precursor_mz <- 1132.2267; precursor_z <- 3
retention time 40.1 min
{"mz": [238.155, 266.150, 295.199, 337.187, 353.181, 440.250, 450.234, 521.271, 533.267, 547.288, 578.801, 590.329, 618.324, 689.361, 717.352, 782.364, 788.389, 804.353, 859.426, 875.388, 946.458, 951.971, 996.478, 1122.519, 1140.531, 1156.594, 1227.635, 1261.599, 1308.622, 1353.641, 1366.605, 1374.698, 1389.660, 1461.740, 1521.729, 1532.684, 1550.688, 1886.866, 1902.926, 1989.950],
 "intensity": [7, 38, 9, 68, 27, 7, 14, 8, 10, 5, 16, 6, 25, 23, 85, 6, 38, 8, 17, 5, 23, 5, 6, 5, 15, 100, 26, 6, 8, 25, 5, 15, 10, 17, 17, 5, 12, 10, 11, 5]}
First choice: (-17.03)-QLQPPAAPSPQSYGSPASWSFAPLSAAPSPSSSR (0.90)
PTMs: cyclisation to pyroglutamate on the N-terminus
Molecular formula: C152H224N40O49
Intensity explained: 87%
Cleavages seen: 17 of 33
From protein: Lysine-specific demethylase RSBN1L (RSBN1L, Q6PCB5)
Observed mass: 3393.658 Da
Order taken from the database: Q1-Q3, P8-S9, P10-G14, P16-W19, P23-L24, P28-S29, P30-R34
Peaks accounted for: 266.150 = PPA internal | 337.187 = PPAA internal | 353.181 = b3 | 440.250 = PLSAA internal | 450.234 = b4 | 521.271 = y11-H2O^2+ | 533.267 = y5 | 547.288 = b5 | 578.801 = y12^2+ | 590.329 = a6 | 618.324 = b6 | 689.361 = b7 | 717.352 = y7 | 788.389 = y8 | 859.426 = y9 | 946.458 = y10 | 951.971 = y19^2+ | 1140.531 = y23-NH3^2+ | 1156.594 = y12 | 1227.635 = y13 | 1261.599 = y25^2+ | 1353.641 = y27^2+ | 1374.698 = y14 | 1461.740 = y15 | 1521.729 = y31^2+ | 1902.926 = y19 | 1989.950 = y20

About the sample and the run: The sample was prepared from Homo sapiens. The sample: strain: HEK293T; material: cells. Peptides were produced with trypsin as the protease. Fragmentation by HCD.